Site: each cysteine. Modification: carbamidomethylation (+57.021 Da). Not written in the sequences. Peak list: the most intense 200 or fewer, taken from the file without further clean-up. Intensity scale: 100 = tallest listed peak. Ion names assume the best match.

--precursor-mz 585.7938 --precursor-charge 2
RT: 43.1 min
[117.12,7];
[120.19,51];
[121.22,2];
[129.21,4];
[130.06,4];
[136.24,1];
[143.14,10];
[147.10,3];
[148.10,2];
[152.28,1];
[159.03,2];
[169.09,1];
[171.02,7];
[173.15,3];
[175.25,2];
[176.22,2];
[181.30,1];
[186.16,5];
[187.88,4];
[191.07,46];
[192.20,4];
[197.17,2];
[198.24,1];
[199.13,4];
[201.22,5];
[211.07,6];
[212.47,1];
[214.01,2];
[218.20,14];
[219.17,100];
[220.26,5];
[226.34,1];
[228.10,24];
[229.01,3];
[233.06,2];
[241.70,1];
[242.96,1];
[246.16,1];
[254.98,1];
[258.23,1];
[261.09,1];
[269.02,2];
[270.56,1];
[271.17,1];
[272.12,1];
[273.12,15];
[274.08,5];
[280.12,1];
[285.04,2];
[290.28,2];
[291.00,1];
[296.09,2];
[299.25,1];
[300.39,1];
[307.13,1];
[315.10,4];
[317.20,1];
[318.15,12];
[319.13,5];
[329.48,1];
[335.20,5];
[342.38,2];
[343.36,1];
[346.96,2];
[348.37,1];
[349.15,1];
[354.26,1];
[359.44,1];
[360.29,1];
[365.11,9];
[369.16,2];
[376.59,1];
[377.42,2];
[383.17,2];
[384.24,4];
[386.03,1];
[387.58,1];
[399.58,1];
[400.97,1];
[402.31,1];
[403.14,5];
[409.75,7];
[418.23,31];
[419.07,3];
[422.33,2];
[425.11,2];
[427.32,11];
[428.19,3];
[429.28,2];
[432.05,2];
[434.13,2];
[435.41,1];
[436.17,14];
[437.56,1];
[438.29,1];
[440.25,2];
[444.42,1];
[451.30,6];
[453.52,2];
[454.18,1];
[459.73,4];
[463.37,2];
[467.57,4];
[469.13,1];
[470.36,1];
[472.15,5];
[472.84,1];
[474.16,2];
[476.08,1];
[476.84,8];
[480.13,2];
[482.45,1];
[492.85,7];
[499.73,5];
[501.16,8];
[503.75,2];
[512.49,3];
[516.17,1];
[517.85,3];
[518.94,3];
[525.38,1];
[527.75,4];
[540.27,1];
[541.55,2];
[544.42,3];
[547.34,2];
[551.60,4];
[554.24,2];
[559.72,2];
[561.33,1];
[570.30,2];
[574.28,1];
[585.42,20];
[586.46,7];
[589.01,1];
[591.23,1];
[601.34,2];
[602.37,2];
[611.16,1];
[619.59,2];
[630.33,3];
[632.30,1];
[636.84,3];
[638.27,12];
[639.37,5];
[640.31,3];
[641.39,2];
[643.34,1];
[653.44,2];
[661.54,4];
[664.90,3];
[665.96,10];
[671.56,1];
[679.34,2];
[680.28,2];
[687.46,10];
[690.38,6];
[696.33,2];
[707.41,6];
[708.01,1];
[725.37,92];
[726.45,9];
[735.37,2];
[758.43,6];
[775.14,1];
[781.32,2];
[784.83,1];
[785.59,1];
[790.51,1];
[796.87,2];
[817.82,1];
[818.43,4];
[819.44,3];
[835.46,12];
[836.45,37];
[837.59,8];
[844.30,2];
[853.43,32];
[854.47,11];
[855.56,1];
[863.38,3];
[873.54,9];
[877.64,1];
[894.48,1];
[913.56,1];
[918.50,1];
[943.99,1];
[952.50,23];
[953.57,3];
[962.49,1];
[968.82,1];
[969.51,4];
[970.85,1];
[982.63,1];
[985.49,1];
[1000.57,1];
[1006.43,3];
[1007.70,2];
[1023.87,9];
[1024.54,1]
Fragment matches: b2 at 219.17; y7 at 725.37; a2 at 191.07; y8 at 853.43; y4-18 or a4 at 418.23; y9 at 952.50; y2 at 218.20; y4 at 436.17; y8-18 at 835.46; y6 at 638.27; b3 at 318.15; y8^2 at 427.32; y8 isotope at 854.47; y7 isotope at 726.45; y3 at 365.11; y6 isotope at 639.37; y1 at 147.10
ID: FAVQSSDAFAK (confidence 99%)
PTMs: none
Mass error: +1.2 ppm
Neutral mass: 1169.573 Da
Order not shown by the fragments: F1-A2, S6-D7

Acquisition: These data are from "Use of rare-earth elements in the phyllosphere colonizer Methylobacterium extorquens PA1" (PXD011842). The biological source of the sample is Methylorubrum extorquens PA1. Recorded for this sample: strain: PA1; material: bacterial cells. Digest: trypsin. MS instrument: Orbitrap Fusion | fragmentation: HCD. Fragment masses are of low resolution, good to about 0.5 m/z.